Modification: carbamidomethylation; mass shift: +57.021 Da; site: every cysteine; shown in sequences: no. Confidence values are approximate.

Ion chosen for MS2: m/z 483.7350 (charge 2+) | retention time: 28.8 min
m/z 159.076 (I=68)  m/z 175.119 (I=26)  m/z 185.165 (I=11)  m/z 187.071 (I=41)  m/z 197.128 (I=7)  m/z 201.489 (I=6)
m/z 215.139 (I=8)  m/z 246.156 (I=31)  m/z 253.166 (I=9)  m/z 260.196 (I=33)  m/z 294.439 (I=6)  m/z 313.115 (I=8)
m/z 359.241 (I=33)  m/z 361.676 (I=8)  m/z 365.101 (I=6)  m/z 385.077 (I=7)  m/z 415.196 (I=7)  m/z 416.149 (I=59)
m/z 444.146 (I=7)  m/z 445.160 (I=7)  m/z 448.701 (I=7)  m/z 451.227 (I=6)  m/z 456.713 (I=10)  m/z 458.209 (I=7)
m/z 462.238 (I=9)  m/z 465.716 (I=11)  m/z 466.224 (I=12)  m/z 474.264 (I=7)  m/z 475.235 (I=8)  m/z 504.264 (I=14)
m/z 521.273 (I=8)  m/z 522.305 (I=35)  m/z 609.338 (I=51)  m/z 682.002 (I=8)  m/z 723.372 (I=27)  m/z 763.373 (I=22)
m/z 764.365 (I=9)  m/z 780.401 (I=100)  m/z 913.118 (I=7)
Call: GEGNSYLAR, probability 99%
Calculated mass: 965.4567 Da; Intensity explained: 59%; Bonds covered: 7 of 8; Protein: Bifunctional phosphoglucose/phosphomannose isomerase (aq_750, O66954); Position in protein: 272-280; Residues whose order the peaks leave open: G1-E2
Annotated peaks:
m/z 159.076 (I=68)(a2)  m/z 175.119 (I=26)(y1)  m/z 185.165 (I=11)(n/a)  m/z 187.071 (I=41)(b2)  m/z 197.128 (I=7)(n/a)  m/z 201.489 (I=6)(n/a)
m/z 215.139 (I=8)(n/a)  m/z 246.156 (I=31)(y2)  m/z 253.166 (I=9)(n/a)  m/z 260.196 (I=33)(n/a)  m/z 294.439 (I=6)(n/a)  m/z 313.115 (I=8)(n/a)
m/z 359.241 (I=33)(y3)  m/z 361.676 (I=8)(n/a)  m/z 365.101 (I=6)(n/a)  m/z 385.077 (I=7)(n/a)  m/z 415.196 (I=7)(n/a)  m/z 416.149 (I=59)(n/a)
m/z 444.146 (I=7)(n/a)  m/z 445.160 (I=7)(b5)  m/z 448.701 (I=7)(n/a)  m/z 451.227 (I=6)(n/a)  m/z 456.713 (I=10)(n/a)  m/z 458.209 (I=7)(n/a)
m/z 462.238 (I=9)(n/a)  m/z 465.716 (I=11)(n/a)  m/z 466.224 (I=12)(n/a)  m/z 474.264 (I=7)(n/a)  m/z 475.235 (I=8)(n/a)  m/z 504.264 (I=14)(n/a)
m/z 521.273 (I=8)(n/a)  m/z 522.305 (I=35)(y4)  m/z 609.338 (I=51)(y5)  m/z 682.002 (I=8)(n/a)  m/z 723.372 (I=27)(y6)  m/z 763.373 (I=22)(y7-NH3)
m/z 764.365 (I=9)(n/a)  m/z 780.401 (I=100)(y7)  m/z 913.118 (I=7)(n/a)

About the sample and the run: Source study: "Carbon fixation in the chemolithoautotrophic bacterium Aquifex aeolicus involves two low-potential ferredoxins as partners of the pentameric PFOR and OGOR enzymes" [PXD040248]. The sample under study is from Aquifex aeolicus. Sample details: strain: VF5; material: cells; medium: SME mineral medium with thiosulfate under H2/CO2; time: late exponential phase; extract: total protein extract (5% SDS), S-Trap digestion. The peptides result from digestion with trypsin. Mass spectrometer Q Exactive, fragmentation HCD.